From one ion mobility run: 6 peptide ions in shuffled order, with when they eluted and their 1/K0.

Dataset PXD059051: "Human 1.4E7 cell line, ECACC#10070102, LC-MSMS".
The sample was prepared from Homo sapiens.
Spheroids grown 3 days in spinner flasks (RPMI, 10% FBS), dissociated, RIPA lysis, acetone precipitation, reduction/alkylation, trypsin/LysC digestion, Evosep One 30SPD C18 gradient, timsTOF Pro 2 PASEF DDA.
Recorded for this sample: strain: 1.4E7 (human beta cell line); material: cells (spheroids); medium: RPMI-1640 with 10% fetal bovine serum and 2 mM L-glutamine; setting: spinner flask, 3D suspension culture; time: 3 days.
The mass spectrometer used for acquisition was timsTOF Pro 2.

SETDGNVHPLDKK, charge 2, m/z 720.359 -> 1/K0 0.982, RT 6.0 min
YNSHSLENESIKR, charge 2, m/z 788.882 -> 1/K0 1.037, RT 8.6 min
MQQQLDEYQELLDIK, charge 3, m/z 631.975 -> 1/K0 0.862, RT 36.3 min
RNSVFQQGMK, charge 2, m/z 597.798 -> 1/K0 0.888, RT 9.7 min
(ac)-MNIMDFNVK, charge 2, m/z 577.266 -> 1/K0 0.876, RT 40.9 min
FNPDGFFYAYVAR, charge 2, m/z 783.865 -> 1/K0 1.026, RT 39.7 min